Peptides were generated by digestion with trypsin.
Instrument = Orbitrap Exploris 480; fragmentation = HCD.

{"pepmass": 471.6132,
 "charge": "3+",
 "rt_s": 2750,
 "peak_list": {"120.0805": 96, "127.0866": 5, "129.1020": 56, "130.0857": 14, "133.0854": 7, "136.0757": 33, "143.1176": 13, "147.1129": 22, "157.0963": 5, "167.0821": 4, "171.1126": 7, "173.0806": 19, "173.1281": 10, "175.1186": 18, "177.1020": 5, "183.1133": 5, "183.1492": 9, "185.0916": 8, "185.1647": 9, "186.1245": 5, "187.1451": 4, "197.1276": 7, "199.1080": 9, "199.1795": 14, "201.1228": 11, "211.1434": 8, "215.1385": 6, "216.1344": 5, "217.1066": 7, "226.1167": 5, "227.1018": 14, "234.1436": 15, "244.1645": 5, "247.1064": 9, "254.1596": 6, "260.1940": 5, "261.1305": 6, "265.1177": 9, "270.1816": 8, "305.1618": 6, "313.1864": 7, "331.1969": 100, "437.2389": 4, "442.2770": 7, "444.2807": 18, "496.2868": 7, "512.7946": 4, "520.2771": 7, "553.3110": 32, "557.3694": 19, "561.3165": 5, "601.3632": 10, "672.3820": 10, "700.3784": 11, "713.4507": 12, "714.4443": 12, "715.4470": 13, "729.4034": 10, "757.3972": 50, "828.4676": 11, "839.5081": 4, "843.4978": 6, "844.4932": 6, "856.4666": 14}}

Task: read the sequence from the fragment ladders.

Precursor m/z = 471.6132, charge = 3+, neutral mass = 1411.818 Da.

Stepping through the y ions from the C-terminus, beginning from water plus a proton (19.018):
y1 147.1129: +128.0951 = K
y2 234.1436: +87.0307 = S
y3 331.1969: +97.0533 = P
y4 444.2807: +113.0838 = L/I
y5 557.3694: +113.0887 = L/I
y(n) 713.4507: +156.0813 = possibly R, or G + V (order not shown)
Final y -> MH+: 699.37 = a stretch of undetermined residues

The b series goes from the N-terminus, and its starting value is a proton (1.007):
b2 254.1596: +253.1523 = possibly P + R (order not shown)
b4 496.2868: +242.1272 = possibly E + L/I, or K + N (order not shown)
b5 553.3110: +57.0242 = G
b6 700.3784: +147.0674 = F
b7 757.3972: +57.0188 = G
b8 856.4666: +99.0694 = V

That gives [253.1523][242.1272]GFGVLLPSK; these steps do not settle the rest. L stands for leucine or isoleucine, which have the same mass.

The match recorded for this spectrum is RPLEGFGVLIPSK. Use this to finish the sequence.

- RP: calculated 253.154, observed 253.1523
- LE: calculated 242.127, observed 242.1272
The whole peptide comes to 1411.819 Da, against 1411.818 measured.

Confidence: 99%
Explained peaks: 120.08 = imm. F; 129.10 = y1-H2O; 130.09 = y1-NH3; 147.11 = y1; 157.10 = y3-H2O++; 167.08 = internal PS-H2O; 175.12 = b3-H2O++; 183.15 = internal PL-CO; 185.09 = internal PS; 211.14 = internal PL; 216.13 = y2-H2O; 234.14 = y2; 254.16 = b2; 270.18 = y5-H2O++; 313.19 = y3-H2O; 331.20 = y3; 444.28 = y4; 496.29 = b4; 553.31 = b5; 557.37 = y5; 672.38 = a6; 700.38 = b6; 713.45 = y7; 729.40 = a7; 757.40 = b7; 828.47 = a8; 843.50 = y8-NH3; 856.47 = b8